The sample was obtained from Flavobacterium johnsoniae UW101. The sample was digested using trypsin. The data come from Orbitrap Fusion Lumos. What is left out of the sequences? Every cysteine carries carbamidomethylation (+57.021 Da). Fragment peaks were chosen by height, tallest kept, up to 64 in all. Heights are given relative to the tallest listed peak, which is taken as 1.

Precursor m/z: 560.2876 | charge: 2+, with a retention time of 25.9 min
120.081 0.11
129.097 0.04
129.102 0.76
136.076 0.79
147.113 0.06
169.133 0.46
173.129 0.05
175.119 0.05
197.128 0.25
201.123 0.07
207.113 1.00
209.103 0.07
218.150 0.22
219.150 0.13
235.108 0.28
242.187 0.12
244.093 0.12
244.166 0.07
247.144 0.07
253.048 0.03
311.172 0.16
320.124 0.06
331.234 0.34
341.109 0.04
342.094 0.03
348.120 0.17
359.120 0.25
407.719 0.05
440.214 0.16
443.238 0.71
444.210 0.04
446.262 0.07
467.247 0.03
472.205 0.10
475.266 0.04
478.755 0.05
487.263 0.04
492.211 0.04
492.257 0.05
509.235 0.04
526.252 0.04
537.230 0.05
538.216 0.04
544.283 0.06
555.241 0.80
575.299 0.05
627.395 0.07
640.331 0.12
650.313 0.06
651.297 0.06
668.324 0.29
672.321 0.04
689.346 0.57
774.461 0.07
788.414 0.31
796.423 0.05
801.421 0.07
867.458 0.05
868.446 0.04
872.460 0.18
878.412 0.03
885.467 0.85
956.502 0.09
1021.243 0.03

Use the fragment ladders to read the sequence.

The precursor, m/z 560.2876 with charge state 2+, has neutral mass 1118.561 Da.

Stepping through the y ions from the C-terminus, beginning from water plus a proton (19.018):
y2 218.150: +199.132 = tentatively A + K, order unknown
y3 331.234: +113.084 = L/I
y4 446.262: +115.028 = D
y5 575.299: +129.037 = E
y6 689.346: +114.047 = N
y7 788.414: +99.068 = V
y8 885.467: +97.053 = P
y9 956.502: +71.035 = A
The gap from the last y ion to the whole peptide (MH+) is 163.07, which corresponds to Y

Combined: YAPVNEDL[gap 199.132]. These steps give only the mass of each gap. Read L as L or I.

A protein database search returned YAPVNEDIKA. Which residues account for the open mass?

KA accounts for the 199.132 gap (calc. 199.132).
Whole peptide: calculated 1118.561 Da, measured 1118.561.

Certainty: 0.99
Labelled peaks: imm(Y) 136.076; int PV-CO 169.133; int PV 197.128; y2-NH3+ 201.123; a2+ 207.113; y2+ 218.150; b2+ 235.108; int IK 242.187; int NE 244.093; int PVN 311.172; y3+ 331.234; int NED-H2O 341.109; int NED 359.120; int PVNE 440.214; y8++ 443.238; y4+ 446.262; int NEDI 472.205; y9++ 478.755; int PVNED 555.241; y5+ 575.299; int PVNEDI 668.324; y6-NH3+ 672.321; y6+ 689.346; y7+ 788.414; y8-H2O+ 867.458; y8-NH3+ 868.446; y8+ 885.467; y9+ 956.502